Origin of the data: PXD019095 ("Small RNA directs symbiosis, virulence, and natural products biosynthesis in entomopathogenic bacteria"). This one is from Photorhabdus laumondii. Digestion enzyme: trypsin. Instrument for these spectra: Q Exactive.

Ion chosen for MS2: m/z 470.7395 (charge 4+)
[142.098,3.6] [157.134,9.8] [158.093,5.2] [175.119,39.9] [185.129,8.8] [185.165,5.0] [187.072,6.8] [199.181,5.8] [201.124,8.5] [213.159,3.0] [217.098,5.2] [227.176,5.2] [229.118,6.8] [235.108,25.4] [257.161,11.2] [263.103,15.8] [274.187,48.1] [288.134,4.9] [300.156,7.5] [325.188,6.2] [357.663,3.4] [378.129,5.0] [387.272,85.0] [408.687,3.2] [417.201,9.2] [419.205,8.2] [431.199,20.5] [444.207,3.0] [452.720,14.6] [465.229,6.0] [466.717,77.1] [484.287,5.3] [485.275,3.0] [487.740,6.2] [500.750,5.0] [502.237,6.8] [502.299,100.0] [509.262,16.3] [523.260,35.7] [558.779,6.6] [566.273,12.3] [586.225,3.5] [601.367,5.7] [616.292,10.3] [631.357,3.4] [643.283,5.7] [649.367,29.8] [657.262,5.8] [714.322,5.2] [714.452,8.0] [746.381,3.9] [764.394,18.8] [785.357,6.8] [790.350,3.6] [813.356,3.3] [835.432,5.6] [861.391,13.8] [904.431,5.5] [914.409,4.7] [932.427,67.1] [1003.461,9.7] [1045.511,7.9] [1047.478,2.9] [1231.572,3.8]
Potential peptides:
1. FKDHDFAAIADFDLVR | near certain
Elemental formula: C87H126N22O25; Error: +1.3 ppm; Source protein: Purine nucleoside phosphorylase DeoD-type (deoD, Q7N930); Stretches of unproven order: F1-D5
Identified fragments: internal AI-CO 157.134, y1-NH3 158.093, y1 175.119, internal AI 185.129, internal LV-CO 185.165, internal AD 187.072, internal DL-CO 201.124, internal LV 213.159, internal DL 229.118, internal DF-CO 235.108, y2-NH3 257.161, internal DF 263.103, y2 274.187, internal IAD 300.156, y5++ 325.188, internal DFD 378.129, y3 387.272, b7++ 431.199, b8++ 466.717, y4-H2O 484.287, y4-NH3 485.275, y4 502.299, b9++ 523.260, b10++ 558.779, b11++ 616.292, y5-H2O 631.357, b5 643.283, y5 649.367, y6-H2O 746.381, y6 764.394, b6 790.350, y7 835.432, b7 861.391, a8 904.431, b8-H2O 914.409, b8 932.427, b9 1045.511, b11 1231.572